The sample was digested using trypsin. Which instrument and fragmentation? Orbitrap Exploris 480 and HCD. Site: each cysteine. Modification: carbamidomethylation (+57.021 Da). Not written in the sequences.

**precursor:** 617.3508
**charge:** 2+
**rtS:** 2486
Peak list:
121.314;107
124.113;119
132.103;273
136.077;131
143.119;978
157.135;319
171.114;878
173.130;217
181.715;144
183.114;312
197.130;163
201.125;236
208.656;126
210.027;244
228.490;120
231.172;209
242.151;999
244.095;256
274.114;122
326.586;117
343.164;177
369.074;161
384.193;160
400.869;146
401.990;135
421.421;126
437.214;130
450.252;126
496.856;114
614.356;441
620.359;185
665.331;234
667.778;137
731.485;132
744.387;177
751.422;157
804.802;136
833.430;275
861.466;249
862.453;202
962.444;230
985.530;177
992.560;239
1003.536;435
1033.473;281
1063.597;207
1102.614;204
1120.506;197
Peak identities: 132.103 is y1 +L, 231.172 is y2 +V, 614.356 is y6, 751.422 is y7 +H, 992.560 is y9 +IQ, 1063.597 is y10 +A, 171.114 is b2 +GL, 242.151 is b3 +A, 620.359 is b6 +IQH, 1003.536 is b10, 1102.614 is b11 +V, 861.466 is y8-H2O, 862.453 is y8-NH3, 985.530 is b10-H2O, 143.119 is a2, 384.193 is int(PGTQ), 450.252 is int(AIQH)
Shortlist:
  GLAIQHPGTQVL (confidence 0.99)
PTMs: none; Chemical formula: C55H92N16O16; Precursor error: -0.5 ppm; Matched intensity: 53%; Bond coverage: 6 of 11; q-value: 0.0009; Peptide ends: one end was not made by the enzyme